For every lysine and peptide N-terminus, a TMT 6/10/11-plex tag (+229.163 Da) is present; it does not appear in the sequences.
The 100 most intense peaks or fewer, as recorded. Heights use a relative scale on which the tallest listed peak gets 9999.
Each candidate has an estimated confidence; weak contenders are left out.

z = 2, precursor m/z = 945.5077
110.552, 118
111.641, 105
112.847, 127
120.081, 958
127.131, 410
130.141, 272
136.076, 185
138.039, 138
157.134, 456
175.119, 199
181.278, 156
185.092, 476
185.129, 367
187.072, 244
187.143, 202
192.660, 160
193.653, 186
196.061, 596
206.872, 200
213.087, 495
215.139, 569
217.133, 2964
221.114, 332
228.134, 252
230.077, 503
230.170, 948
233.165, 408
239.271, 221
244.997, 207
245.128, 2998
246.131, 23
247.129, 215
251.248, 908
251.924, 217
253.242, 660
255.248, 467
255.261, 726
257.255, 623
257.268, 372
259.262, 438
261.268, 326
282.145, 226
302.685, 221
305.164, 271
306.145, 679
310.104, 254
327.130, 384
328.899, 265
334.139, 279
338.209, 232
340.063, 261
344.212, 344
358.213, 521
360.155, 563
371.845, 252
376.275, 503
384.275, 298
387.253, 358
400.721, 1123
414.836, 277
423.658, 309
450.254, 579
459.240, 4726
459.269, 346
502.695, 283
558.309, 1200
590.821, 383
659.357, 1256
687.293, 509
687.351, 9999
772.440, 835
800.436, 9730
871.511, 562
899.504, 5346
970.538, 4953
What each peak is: 221.11 is y2 +TT, 344.21 is b1 +N, 459.24 is b2 +D, 558.31 is b3 +V, 687.35 is b4 +E, 800.44 is b5 +L, 899.50 is b6 +V, 970.54 is b7 +A, 659.36 is a4, 772.44 is a5, 871.51 is a6, 157.13 is internal AI-CO, 185.09 is internal DP-CO, 185.13 is internal AI, 187.14 is internal IT-CO, 213.09 is internal DP, 215.14 is internal IT, 217.13 is internal PF-CO, 228.13 is internal IN, 230.08 is internal ND, 245.13 is internal PF, 327.13 is internal NDP, 358.21 is internal PFI, 360.16 is internal DPF, 120.08 is imm F, 230.17 is whole tag, 127.13 is reporter, 130.14 is reporter, 246.13 is internal PF M+1
Candidate sequences:
1. NDVELVAINDPFITT (near certain, 99%)
Modifications: only the fixed ones; Theoretical neutral mass: 1888.9985 Da; Cleavages seen: 8 of 14; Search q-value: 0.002; From protein: Glyceraldehyde-3-phosphate dehydrogenase (KIW84_052836, A0A9D4WR48); Taxon: Pisum sativum; Order not shown by the fragments: I8-I13

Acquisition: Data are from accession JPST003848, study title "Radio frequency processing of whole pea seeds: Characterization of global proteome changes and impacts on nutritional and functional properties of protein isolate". The sample was prepared from Lathyrus oleraceus subsp. oleraceus. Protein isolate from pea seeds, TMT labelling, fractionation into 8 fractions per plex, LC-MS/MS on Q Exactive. Sample details: material: seed protein isolate. Digestion was done with trypsin. Instrument: Q Exactive.